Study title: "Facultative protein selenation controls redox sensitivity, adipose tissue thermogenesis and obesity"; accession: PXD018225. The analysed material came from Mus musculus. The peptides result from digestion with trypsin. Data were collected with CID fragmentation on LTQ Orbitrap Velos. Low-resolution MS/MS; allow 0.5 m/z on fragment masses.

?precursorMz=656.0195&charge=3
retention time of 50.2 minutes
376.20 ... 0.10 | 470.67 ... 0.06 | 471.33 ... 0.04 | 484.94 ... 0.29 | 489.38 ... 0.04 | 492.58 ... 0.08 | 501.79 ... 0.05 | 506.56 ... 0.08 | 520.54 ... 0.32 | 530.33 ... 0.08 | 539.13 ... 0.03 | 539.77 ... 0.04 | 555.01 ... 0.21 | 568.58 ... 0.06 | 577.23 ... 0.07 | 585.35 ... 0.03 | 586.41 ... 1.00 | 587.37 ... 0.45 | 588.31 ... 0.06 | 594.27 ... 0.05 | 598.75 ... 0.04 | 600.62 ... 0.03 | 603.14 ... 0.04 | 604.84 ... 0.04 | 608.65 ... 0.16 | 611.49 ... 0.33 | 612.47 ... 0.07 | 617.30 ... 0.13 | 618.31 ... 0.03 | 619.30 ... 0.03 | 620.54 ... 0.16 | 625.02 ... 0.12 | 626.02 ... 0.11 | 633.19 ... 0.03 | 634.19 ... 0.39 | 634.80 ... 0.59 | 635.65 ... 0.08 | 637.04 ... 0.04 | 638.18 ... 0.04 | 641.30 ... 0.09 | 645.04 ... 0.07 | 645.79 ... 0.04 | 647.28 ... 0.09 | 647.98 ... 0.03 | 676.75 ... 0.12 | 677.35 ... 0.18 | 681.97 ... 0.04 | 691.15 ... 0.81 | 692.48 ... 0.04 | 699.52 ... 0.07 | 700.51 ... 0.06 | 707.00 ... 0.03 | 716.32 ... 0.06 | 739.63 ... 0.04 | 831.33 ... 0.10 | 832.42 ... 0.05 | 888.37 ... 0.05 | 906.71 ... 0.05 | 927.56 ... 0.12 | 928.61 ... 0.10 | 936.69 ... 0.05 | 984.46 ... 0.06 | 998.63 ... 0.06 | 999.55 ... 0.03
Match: (tmt)-DLEEDHAC(nem)IPIK(tmt)
Confidence in the match: 99%
Chemical formula: C81[13C]8H142N18[15N]2O27S
Calculated mass: 1965.0283 Da
Error: +4.2 ppm
Bond coverage: 8 of 11
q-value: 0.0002
Protein match: Elongation factor 2 (Eef2, P58252)
Protein positions: 560-571
Taxon: Mus musculus
Order taken from the database: D1-E4
Interpreted peaks: y(1) (376.20); y(2) (489.38); y(3) (586.41); y(4) (699.52); y(5) (927.56); y(6) (998.63); b(4) (716.32); b(5) (831.33); b(6)(2+) (484.94); b(7)(2+) (520.54); b(8)(2+) (634.19); b(9)(2+) (691.15); y(2)-H2O (471.33); y(8)-NH3(2+) or y(8)-H2O(2+) (617.30); b(5) M+1 (832.42); y(6) M+1 (999.55)